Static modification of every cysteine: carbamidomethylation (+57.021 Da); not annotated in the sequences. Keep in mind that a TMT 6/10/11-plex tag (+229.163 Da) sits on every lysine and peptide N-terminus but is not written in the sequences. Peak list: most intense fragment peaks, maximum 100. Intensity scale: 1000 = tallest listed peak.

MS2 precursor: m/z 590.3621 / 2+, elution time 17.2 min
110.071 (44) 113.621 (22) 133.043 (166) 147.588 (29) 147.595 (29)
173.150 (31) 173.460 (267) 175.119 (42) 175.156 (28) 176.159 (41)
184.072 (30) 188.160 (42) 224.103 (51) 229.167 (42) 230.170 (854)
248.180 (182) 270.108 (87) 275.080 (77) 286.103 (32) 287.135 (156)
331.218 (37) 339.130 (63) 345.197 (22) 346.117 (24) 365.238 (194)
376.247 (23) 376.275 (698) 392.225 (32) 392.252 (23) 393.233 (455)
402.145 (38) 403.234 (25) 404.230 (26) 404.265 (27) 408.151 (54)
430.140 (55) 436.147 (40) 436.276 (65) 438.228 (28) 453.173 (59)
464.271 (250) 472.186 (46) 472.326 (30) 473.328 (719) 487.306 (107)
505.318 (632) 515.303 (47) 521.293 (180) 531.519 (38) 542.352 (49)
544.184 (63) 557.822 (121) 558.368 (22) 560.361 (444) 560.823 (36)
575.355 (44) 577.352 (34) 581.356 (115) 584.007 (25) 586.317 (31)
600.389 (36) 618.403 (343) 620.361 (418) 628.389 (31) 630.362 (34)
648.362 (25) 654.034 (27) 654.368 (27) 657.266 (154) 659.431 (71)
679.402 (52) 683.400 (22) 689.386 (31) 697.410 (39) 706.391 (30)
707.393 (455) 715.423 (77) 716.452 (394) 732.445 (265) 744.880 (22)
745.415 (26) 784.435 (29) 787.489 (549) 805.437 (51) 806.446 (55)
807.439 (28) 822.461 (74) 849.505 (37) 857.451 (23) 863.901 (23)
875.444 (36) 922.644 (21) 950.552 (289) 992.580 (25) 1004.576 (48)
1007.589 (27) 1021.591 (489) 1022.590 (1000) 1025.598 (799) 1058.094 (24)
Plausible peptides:
  YAGVSPK (prob. 99%)
Mods: only the fixed ones; Calculated monoisotopic mass: 1178.7065 Da; Mass error: +2.7 ppm; Matched intensity: 44%; Cleavages seen: 6 of 6; From protein: A disintegrin and metalloproteinase with thrombospondin motifs 1 (ADAMTS1, Q9UHI8); Residues: 649-655; Taxon: Homo sapiens; Neutral mass: 1178.710 Da; Order taken from the database: none
Assignments:
m/z 230.170: cleaved tag
m/z 365.238: a1+
m/z 376.275: y1+
m/z 393.233: b1+
m/z 436.276: a2+
m/z 464.271: b2+
m/z 473.328: y2+
m/z 521.293: b3+
m/z 542.352: y3-H2O+
m/z 560.361: y3+
m/z 581.356: precursor-H2O++
m/z 620.361: b4+
m/z 659.431: y4+
m/z 679.402: a5+
m/z 689.386: b5-H2O+
m/z 707.393: b5+
m/z 716.452: y5+
m/z 787.489: y6+

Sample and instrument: The specimen is from Homo sapiens. Digestion enzyme: trypsin. MS2 spectra: HCD, acquired on Orbitrap Fusion.